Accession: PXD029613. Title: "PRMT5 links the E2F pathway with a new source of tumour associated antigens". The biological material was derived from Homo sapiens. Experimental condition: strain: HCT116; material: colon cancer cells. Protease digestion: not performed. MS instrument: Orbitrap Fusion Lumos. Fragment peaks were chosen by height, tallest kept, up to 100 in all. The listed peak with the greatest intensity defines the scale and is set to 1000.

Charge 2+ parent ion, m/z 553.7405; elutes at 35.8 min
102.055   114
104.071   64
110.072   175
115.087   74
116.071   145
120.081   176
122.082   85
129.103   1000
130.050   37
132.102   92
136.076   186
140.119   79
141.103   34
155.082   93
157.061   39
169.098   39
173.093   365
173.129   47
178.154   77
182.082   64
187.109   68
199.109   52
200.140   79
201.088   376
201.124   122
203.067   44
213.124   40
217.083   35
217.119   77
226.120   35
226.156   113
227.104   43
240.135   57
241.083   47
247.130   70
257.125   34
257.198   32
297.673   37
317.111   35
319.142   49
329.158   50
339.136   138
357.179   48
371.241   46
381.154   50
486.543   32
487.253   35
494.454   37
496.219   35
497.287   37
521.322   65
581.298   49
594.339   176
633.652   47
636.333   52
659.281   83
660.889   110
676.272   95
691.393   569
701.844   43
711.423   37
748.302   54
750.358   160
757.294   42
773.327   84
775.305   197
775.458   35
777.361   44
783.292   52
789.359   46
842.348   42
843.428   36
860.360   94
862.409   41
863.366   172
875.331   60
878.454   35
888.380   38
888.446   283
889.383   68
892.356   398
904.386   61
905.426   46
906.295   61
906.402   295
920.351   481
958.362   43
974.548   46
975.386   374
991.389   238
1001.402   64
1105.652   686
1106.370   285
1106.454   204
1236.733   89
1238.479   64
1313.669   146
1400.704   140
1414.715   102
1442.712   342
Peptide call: AEASHYNSDL, very strong, 99%
Error: -1.1 ppm
Share of listed intensity explained: 21%
Cleavages seen: 6 of 9
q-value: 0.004
Source protein: Rho-related BTB domain-containing protein 3 (RHOBTB3, O94955)
Taxon: Homo sapiens
Order not fixed by the main ion series: A1-E2, A3-H5
Interpreted peaks: 132.10 y(1)+ +L, 247.13 y(2)+ +D, 906.40 y(8)+, 201.09 b(2)+ +AE, 496.22 b(5)+ +ASH, 659.28 b(6)+ +Y, 773.33 b(7)+ +N, 860.36 b(8)+ +S, 975.39 b(9)+ +D, 889.38 y(8)-NH3+, 842.35 b(8)-H2O+, 958.36 b(9)-NH3+, 173.09 a(2)+, 317.11 internal NSD, 102.06 immonium E, 110.07 immonium H, 136.08 immonium Y